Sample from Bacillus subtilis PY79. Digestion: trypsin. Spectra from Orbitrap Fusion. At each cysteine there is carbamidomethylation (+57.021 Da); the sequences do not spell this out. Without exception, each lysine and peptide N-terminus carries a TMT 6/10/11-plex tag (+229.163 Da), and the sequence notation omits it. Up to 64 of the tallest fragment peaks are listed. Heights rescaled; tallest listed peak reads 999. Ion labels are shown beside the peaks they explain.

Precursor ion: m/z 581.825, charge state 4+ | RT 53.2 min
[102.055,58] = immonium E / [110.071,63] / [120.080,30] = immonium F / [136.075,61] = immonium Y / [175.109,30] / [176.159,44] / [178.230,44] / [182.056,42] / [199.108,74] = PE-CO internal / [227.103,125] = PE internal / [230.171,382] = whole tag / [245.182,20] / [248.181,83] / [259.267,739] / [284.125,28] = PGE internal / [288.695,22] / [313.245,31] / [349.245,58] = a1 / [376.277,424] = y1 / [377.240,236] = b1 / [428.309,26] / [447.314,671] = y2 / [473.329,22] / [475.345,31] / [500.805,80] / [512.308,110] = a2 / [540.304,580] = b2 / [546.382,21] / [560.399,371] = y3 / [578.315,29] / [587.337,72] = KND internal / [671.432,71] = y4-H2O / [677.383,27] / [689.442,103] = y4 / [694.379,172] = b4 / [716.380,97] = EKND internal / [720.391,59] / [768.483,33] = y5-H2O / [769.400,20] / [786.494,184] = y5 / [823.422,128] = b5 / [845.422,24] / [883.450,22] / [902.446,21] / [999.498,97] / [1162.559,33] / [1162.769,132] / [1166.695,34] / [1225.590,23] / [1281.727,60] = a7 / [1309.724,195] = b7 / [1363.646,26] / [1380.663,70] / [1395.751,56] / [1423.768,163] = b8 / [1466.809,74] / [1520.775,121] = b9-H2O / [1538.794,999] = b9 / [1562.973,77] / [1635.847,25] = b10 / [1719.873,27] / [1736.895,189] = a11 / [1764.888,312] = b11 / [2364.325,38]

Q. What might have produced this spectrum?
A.
1. FYPGEEKNDPELAK - 0.99

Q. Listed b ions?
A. b1, b2, b4, b5, b7, b8, b9, b10 and b11.

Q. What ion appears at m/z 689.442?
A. m/z 689.442 represents y4, namely the last 4 residues (ELAK), charge 1+.